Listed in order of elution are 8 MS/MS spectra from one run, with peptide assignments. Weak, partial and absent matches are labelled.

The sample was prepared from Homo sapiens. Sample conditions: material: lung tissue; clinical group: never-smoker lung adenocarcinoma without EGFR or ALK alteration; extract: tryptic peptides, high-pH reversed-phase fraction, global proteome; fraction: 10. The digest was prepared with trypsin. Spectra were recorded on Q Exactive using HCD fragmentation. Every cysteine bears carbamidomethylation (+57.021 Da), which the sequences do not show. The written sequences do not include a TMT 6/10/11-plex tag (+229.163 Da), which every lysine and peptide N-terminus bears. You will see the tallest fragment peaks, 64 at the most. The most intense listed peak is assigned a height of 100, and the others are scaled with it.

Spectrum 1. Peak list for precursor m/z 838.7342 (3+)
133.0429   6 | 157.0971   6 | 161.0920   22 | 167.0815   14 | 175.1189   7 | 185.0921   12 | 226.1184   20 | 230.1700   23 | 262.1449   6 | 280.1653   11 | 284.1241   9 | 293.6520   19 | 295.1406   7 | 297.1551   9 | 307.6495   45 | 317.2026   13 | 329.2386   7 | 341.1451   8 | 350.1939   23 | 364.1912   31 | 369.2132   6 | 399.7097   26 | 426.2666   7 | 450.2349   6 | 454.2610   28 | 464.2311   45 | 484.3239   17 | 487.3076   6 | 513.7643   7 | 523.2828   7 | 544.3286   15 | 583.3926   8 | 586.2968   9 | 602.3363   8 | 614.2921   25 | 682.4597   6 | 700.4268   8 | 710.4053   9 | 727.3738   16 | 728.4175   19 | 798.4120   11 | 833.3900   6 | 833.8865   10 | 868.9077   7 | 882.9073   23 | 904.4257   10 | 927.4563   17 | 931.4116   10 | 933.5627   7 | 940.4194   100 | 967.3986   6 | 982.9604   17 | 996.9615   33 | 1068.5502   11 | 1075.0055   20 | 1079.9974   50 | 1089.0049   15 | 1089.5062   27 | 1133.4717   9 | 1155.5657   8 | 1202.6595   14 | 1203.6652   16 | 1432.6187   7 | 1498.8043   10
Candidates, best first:
1) SHCIAEVENDEM[+15.9949]PADLPSLAA - 0.55
2) SHCIAEVENDEMPADLP[+15.9949]SLAA - 0.10
3) SHCIAEVENDEMP[+15.9949]ADLPSLAA - 0.05
Same sequence; the site is what is uncertain.
What each peak is (first sequence): 133.0429 -> Imm-C(cam), 161.0920 -> y2, 230.1700 -> cleaved tag, 284.1241 -> PAD internal, 307.6495 -> b3++, 317.2026 -> b1, 364.1912 -> b4++, 369.2132 -> PSLA internal, 399.7097 -> b5++, 426.2666 -> a2, 454.2610 -> b2, 464.2311 -> b6++, 513.7643 -> b7++, 586.2968 -> a3, 614.2921 -> b3, 727.3738 -> b4, 798.4120 -> b5, 927.4563 -> b6, 1155.5657 -> b8

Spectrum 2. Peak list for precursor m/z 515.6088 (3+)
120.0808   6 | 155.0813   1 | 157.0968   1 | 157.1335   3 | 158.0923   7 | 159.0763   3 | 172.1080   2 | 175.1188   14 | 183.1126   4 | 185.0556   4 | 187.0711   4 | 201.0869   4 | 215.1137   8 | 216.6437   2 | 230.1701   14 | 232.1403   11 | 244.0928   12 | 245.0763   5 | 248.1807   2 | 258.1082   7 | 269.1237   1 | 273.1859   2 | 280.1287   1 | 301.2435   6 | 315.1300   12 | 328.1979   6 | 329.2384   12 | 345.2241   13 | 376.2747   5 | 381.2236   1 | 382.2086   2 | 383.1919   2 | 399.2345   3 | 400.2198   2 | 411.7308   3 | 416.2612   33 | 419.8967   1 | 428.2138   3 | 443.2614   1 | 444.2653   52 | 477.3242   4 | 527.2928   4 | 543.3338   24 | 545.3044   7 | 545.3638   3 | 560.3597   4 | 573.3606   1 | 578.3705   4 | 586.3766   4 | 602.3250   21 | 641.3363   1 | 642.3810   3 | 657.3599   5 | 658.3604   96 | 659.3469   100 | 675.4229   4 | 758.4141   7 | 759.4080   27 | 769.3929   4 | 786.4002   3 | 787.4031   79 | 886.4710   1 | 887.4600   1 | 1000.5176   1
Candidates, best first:
1) VN[+0.9840]VDEVGGEALGR - 0.99
Protein: Hemoglobin subunit beta (HBB, P68871)
What each peak is: 157.0968 -> VG internal, 158.0923 -> y1-NH3, 159.0763 -> GE-CO internal, 175.1188 -> y1, 187.0711 -> GE internal, 201.0869 -> EA internal, 215.1137 -> y2-NH3, 230.1701 -> cleaved tag, 232.1403 -> y2, 244.0928 -> GGE internal, 245.0763 -> DE internal, 258.1082 -> GEA internal, 301.2435 -> a1, 315.1300 -> GGEA internal, 328.1979 -> y3-NH3, 329.2384 -> b1, 345.2241 -> y3, 399.2345 -> y4-NH3, 416.2612 -> y4, 444.2653 -> b2, 527.2928 -> y5-H2O, 543.3338 -> b3, 545.3044 -> y5, 602.3250 -> y6, 641.3363 -> b4-NH3, 658.3604 -> b4, 659.3469 -> y7, 758.4141 -> y8, 759.4080 -> a5, 769.3929 -> b5-H2O, 787.4031 -> b5, 886.4710 -> b6, 887.4600 -> y9, 1000.5176 -> b8

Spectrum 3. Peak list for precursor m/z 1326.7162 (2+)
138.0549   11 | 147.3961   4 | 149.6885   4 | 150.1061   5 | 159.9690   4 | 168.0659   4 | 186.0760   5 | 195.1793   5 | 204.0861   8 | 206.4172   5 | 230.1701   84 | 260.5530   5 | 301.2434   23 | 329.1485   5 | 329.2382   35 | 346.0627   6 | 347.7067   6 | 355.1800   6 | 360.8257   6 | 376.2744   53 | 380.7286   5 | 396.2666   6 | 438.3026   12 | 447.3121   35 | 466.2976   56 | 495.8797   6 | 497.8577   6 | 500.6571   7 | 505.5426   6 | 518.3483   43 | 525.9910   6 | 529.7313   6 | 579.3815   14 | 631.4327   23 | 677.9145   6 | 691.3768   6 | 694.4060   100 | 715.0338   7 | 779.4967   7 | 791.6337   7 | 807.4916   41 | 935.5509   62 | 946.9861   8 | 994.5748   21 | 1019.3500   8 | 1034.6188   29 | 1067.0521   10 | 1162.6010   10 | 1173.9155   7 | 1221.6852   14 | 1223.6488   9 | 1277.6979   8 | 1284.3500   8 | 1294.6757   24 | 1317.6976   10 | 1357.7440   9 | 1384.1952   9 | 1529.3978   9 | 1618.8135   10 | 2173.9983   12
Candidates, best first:
1) VHLDIQVGEHANDYAEIAAK via the M+1 peak - 0.99
Protein: Transmembrane emp24 domain-containing protein 9 (TMED9, Q9BVK6)
What each peak is: 230.1701 -> cleaved tag, 301.2434 -> a1, 329.2382 -> b1, 376.2744 -> y1, 438.3026 -> a2, 447.3121 -> y2, 466.2976 -> b2, 518.3483 -> y3, 579.3815 -> b3, 631.4327 -> y4, 694.4060 -> b4, 779.4967 -> a5, 807.4916 -> b5, 935.5509 -> b6, 994.5748 -> y7, 1034.6188 -> b7, 1223.6488 -> y9, 1294.6757 -> y10, 1317.6976 -> precursor-NH3++, 1357.7440 -> b10

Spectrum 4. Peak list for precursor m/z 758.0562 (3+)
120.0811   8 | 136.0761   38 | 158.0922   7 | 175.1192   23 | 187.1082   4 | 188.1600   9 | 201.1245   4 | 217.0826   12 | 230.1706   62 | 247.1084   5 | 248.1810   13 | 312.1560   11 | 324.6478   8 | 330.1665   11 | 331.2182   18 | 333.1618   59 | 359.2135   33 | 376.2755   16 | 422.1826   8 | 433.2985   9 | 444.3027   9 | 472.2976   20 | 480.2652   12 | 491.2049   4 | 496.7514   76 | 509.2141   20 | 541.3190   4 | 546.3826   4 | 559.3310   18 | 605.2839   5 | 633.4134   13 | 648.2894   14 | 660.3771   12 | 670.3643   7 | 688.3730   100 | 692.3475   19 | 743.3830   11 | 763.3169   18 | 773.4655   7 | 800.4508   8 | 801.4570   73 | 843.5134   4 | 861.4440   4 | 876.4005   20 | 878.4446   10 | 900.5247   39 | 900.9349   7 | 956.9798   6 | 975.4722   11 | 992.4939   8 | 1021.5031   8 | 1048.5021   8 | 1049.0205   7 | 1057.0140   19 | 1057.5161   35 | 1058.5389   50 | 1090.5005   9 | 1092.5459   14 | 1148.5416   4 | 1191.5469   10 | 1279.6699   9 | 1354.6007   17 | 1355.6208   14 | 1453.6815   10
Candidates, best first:
1) ELSELVYTDVLDRSCSR via the M+1 peak - 0.99
Protein: Marginal zone B- and B1-cell-specific protein (MZB1, Q8WU39)
What each peak is: 136.0761 -> Imm-Y, 158.0922 -> y1-NH3, 175.1192 -> y1, 201.1245 -> LS internal, 217.0826 -> SE internal, 230.1706 -> cleaved tag, 312.1560 -> LSE-H2O internal, 324.6478 -> y5-NH3++, 330.1665 -> LSE internal, 331.2182 -> a1, 333.1618 -> y5++, 359.2135 -> b1, 422.1826 -> y3, 444.3027 -> a2, 472.2976 -> b2, 491.2049 -> y4-H2O, 496.7514 -> y8++, 509.2141 -> y4, 541.3190 -> b3-H2O, 559.3310 -> b3, 648.2894 -> y5-NH3, 660.3771 -> a4, 670.3643 -> b4-H2O, 688.3730 -> b4, 763.3169 -> y6-NH3, 773.4655 -> a5, 801.4570 -> b5, 876.4005 -> y7-NH3, 900.5247 -> b6, 956.9798 -> y16++, 975.4722 -> y8-NH3, 992.4939 -> y8, 1049.0205 -> b16++, 1090.5005 -> y9-NH3, 1191.5469 -> y10-NH3, 1279.6699 -> b9, 1354.6007 -> y11-NH3, 1453.6815 -> y12-NH3

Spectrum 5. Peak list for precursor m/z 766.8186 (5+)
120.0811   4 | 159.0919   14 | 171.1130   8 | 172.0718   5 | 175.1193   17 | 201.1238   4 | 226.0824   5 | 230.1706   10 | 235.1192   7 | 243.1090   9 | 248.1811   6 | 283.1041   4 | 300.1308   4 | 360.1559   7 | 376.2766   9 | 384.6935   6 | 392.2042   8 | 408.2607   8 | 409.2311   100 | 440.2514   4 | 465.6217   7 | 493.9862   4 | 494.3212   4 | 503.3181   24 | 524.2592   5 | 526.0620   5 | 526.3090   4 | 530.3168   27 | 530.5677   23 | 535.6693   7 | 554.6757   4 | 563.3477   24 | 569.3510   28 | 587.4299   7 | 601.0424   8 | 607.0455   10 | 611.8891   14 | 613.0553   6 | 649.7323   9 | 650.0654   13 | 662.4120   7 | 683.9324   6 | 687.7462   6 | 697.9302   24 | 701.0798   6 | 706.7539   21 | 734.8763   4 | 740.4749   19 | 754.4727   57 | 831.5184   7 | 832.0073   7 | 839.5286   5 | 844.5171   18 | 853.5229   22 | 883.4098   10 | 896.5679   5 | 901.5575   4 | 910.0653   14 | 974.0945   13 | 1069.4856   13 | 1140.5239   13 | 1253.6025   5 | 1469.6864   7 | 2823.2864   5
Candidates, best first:
1) KPGRLPDTALPTLQNGAAVTDLAWDPFDPHR via the M+2 peak - 0.90
2) KPGRLPDTALPTLQN[+0.9840]GAAVTDLAWDPFDPHR via the M+1 peak - 0.10
The 1 Da shift has two readings: isotope or deamidation.
Protein: Coronin-7 (CORO7, P57737)
What each peak is (first sequence): 120.0811 -> Imm-F, 159.0919 -> Imm-W, 171.1130 -> AV internal, 172.0718 -> NG internal, 175.1193 -> y1, 201.1238 -> VT internal, 230.1706 -> cleaved tag, 235.1192 -> PH internal, 243.1090 -> QN internal, 300.1308 -> QNG internal, 360.1559 -> DPF internal, 384.6935 -> y6++, 392.2042 -> y3-NH3, 408.2607 -> b7+++, 409.2311 -> y3, 440.2514 -> PTLQ internal, 465.6217 -> b9+++, 503.3181 -> b10+++, 524.2592 -> y4, 535.6693 -> b11+++, 569.3510 -> b12+++, 587.4299 -> b1, 607.0455 -> b13+++, 611.8891 -> b7++, 649.7323 -> b14+++, 650.0654 -> b14+++ 13C, 662.4120 -> b8++, 687.7462 -> b15+++, 697.9302 -> b9++, 706.7539 -> b16+++, 754.4727 -> b10++, 844.5171 -> b12-H2O++, 853.5229 -> b12++, 883.4098 -> y7, 901.5575 -> b13-NH3++, 910.0653 -> b13++, 974.0945 -> b14++, 1069.4856 -> y8, 1140.5239 -> y9, 1253.6025 -> y10, 1469.6864 -> y12

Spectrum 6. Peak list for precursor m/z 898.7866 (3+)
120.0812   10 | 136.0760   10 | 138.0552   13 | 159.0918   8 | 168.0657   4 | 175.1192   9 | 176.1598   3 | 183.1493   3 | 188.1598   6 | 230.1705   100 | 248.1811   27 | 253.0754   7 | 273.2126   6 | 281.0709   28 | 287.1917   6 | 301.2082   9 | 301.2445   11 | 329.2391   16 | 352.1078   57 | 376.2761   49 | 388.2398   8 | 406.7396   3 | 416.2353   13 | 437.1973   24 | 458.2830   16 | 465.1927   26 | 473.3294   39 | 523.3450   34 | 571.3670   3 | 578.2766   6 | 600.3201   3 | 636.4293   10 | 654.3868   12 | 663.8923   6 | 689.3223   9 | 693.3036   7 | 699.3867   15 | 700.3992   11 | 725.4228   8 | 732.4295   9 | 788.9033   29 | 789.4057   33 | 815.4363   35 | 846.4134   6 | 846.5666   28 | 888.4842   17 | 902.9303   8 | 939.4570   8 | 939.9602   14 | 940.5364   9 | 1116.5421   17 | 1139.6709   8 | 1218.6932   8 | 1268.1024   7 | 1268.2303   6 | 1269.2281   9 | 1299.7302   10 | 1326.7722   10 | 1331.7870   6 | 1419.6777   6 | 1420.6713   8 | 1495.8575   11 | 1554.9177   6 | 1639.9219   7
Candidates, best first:
1) VELEDWN[+0.9840]GRTSTADYAMFK via the M+2 peak - 0.90
Protein: Fibrinogen gamma chain (FGG, P02679)
What each peak is: 120.0812 -> Imm-F, 136.0760 -> Imm-Y, 159.0918 -> Imm-W, 230.1705 -> cleaved tag, 301.2445 -> a1, 329.2391 -> b1, 376.2761 -> y1, 458.2830 -> b2, 523.3450 -> y2, 571.3670 -> b3, 654.3868 -> y3, 725.4228 -> y4, 788.9033 -> y12++, 789.4057 -> y12++ 13C, 815.4363 -> b5, 846.4134 -> y13++, 888.4842 -> y5, 902.9303 -> b14++, 939.4570 -> y14++, 939.9602 -> y14++ 13C, 1116.5421 -> b7

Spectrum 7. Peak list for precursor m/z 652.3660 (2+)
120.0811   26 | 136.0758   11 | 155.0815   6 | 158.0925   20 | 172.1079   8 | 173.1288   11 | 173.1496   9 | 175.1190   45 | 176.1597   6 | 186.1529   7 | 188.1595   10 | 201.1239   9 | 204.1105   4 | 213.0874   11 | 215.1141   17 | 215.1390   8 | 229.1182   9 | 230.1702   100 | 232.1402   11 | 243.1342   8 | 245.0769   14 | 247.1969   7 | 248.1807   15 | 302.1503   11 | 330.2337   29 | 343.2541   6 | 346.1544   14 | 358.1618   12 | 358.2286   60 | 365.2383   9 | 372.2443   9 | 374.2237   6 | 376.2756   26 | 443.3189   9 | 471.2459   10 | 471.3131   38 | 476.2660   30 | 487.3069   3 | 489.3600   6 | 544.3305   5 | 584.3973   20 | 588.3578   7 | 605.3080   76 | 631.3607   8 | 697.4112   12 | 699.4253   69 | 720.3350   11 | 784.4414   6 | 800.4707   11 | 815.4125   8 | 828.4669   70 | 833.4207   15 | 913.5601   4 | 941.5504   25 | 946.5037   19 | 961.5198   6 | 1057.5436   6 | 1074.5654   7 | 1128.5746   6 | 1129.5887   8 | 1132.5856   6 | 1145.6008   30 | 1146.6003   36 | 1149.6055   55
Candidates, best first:
1) QLLDELMGR - 0.99
Protein: Luc7-like protein 3 (LUC7L3, O95232) | Termini: one end was not made by the enzyme
What each peak is: 158.0925 -> y1-NH3, 175.1190 -> y1, 201.1239 -> LD-CO internal, 215.1141 -> y2-NH3, 215.1390 -> EL-CO internal, 229.1182 -> LD internal, 230.1702 -> cleaved tag, 232.1402 -> y2, 243.1342 -> EL internal, 245.0769 -> DE internal, 330.2337 -> a1, 346.1544 -> y3-NH3, 358.1618 -> LDE internal, 358.2286 -> b1, 443.3189 -> a2, 471.2459 -> LLDE internal, 471.3131 -> b2, 476.2660 -> y4, 584.3973 -> b3, 605.3080 -> y5, 699.4253 -> b4, 720.3350 -> y6, 800.4707 -> a5, 815.4125 -> y7-H2O, 828.4669 -> b5, 833.4207 -> y7, 913.5601 -> a6, 941.5504 -> b6, 946.5037 -> y8

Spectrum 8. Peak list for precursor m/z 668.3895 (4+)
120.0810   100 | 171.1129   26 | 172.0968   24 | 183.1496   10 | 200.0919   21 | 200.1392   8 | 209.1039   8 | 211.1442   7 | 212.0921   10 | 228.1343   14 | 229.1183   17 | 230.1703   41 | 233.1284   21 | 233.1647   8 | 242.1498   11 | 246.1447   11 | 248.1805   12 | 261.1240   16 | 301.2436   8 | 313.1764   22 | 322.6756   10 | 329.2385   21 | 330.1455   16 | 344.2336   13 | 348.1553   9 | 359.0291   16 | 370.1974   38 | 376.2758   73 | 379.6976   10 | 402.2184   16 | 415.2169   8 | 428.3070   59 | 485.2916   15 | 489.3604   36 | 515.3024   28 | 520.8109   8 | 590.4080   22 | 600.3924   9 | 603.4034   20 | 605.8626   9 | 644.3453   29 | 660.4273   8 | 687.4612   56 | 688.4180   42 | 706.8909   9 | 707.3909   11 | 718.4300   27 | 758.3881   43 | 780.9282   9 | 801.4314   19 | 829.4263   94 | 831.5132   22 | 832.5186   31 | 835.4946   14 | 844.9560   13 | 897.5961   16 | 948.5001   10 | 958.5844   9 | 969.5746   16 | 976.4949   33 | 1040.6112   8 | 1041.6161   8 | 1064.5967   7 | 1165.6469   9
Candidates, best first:
1) VVPYFTQTPYSFLPLPTIK via the M+1 peak - 0.99
Protein: Basement membrane-specific heparan sulfate proteoglycan core protein (HSPG2, P98160)
What each peak is: 120.0810 -> Imm-F, 230.1703 -> cleaved tag, 301.2436 -> a1, 329.2385 -> b1, 330.1455 -> PYS-H2O internal, 344.2336 -> y4++, 348.1553 -> PYS internal, 376.2758 -> y1, 428.3070 -> b2, 489.3604 -> y2, 590.4080 -> y3, 660.4273 -> a4, 687.4612 -> y4, 688.4180 -> b4, 835.4946 -> b5, 897.5961 -> y6, 1064.5967 -> b7, 1165.6469 -> b8